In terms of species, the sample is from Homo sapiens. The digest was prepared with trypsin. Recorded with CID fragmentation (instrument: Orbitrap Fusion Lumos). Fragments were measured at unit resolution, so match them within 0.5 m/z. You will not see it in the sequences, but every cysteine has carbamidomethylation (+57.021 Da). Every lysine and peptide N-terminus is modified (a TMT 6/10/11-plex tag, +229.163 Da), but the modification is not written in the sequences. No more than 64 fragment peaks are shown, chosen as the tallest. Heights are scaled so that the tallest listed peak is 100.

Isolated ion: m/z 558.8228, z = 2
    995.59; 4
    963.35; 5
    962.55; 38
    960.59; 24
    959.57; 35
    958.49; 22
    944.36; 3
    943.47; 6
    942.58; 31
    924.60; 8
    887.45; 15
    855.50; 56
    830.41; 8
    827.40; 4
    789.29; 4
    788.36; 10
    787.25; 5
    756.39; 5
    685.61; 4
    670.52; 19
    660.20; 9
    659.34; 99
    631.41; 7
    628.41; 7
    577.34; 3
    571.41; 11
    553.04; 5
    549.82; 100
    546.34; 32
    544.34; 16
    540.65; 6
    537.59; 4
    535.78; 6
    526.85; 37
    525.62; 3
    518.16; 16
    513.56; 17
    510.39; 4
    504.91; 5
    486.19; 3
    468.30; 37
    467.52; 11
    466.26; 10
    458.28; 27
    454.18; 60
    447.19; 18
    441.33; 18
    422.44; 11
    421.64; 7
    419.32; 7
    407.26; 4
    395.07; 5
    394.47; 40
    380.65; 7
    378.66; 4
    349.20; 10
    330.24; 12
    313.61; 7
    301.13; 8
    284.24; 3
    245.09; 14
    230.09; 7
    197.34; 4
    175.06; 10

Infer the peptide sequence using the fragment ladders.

The uncharged mass of the precursor at m/z 558.8228 (2+) is 1115.631 Da.

y ladder from the C-terminus, baseline water + proton = 19.018:
y1 175.06: +156.04 = R
y ion 458.28: +283.22 = a gap consistent with P + W
y ion 571.41: +113.13 = L/I
y ion 670.52: +99.11 = V
y ion 830.41: +159.89 = C(+57.02)
What is left from the last y ion to MH+: 286.23 = G with the terminal +229.16

b ions read from the N-terminal end; the starting point is a proton (1.007):
b2 447.19: +446.18 = a gap consistent with C(+57.02) + G, after taking off the terminal +229.16
b3 546.34: +99.15 = V
b4 659.34: +113.00 = L/I
b5 756.39: +97.05 = P
b6 855.50: +99.11 = V
b7 942.58: +87.08 = S
MH+ less water exceeds the last b ion by 156.05, corresponding to R

Peptide matched to the spectrum: GCVLPVSR, computed mass 1115.632 Da. Telling L from I takes more than these masses.

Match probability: 0.99
Ion assignments:
549.82: parent-H2O++
659.34: b4
855.50: b6
546.34: b3
942.58: b7
458.28: y4
670.52: y6
441.33: y4-NH3
447.19: b2
245.09: y2-NH3
571.41: y5
175.06: y1
660.20: b4 isotope
924.60: b7-H2O
830.41: y7
631.41: a4
419.32: a2
943.47: b7 isotope
756.39: b5